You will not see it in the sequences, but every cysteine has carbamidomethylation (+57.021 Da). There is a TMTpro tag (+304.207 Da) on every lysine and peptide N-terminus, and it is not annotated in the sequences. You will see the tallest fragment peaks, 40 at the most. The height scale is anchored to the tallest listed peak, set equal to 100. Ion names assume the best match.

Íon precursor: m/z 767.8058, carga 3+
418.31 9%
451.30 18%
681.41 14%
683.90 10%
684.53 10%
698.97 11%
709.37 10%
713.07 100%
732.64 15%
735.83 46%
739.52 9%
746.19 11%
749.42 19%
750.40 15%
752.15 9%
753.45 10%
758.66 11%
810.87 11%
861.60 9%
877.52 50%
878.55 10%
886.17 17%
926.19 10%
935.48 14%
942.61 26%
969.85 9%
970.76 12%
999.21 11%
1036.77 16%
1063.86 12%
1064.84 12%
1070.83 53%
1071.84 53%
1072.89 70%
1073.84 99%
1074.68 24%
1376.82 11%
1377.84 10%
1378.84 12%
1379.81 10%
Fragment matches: 451.30 y1; 681.41 y3; 877.52 y5; 683.90 y7++; 886.17 y10++; 942.61 y11++; 418.31 b1; 935.48 b5; 713.07 b7++; 810.87 b9++; 861.60 b10++; 926.19 b11++; 739.52 y8-H2O++; 878.55 y5 isotope
Candidate: LIFQEGKPVTEK
Probability: 99%
Mods: only the fixed ones | Chemical formula: C88[13C]21H180N18[15N]6O28 | Intensity explained: 35% | Backbone bonds with an ion: 7 of 11 | Organism: Homo sapiens | Observed mass: 2300.396 Da

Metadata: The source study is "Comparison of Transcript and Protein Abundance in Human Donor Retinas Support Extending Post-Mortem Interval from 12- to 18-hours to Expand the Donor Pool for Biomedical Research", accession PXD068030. organism=Homo sapiens. Conditions of this sample: material: retina (macular punch inferior to fovea); mixed in multiplex: post-mortem interval 12 h and 18 h, 7 donors; fraction: high pH fraction 34% acetonitrile. The protease here was trypsin. Note that the data were acquired on Orbitrap Eclipse with CID fragmentation. Fragment m/z values are accurate only to about 0.5.